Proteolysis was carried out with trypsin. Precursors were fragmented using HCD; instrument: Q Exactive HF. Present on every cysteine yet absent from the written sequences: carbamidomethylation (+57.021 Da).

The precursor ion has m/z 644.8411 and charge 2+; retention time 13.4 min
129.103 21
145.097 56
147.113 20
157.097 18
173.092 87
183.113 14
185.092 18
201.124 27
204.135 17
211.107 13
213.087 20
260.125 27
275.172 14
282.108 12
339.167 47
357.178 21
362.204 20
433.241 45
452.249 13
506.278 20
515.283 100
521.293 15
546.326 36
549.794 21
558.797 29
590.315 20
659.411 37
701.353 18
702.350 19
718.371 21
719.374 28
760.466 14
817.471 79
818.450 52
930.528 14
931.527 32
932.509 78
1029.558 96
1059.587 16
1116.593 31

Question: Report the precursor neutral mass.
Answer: Computed: 1287.668 Da. Method: (m/z − 1.00728) × 2.

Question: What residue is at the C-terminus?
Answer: Lysine (K).

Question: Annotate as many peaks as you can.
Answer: 147.113 is y1 +K; 204.135 is y2 +G; 275.172 is y3 +A; 362.204 is y4 +S; 433.241 is y5 +A; 546.326 is y6 +I; 659.411 is y7 +L; 760.466 is y8 +T; 817.471 is y9 +G; 932.509 is y10 +D; 1029.558 is y11 +P; 515.283 is y11++; 1116.593 is y12 +S; 558.797 is y12++; 173.092 is b2 +TA; 260.125 is b3 +S; 357.178 is b4 +P; 129.103 is y1-H2O; 506.278 is y11-H2O++; 549.794 is y12-H2O++; 339.167 is b4-H2O; 145.097 is a2; 157.097 is internal SP-CO; 185.092 is internal SP; 213.087 is internal PD

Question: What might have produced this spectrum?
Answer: TASPDGTLIASAGK
Posterior probability: 99%

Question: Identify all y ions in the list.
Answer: y1, y2, y3, y4, y5, y6, y7, y8, y9, y10, y11 and y12.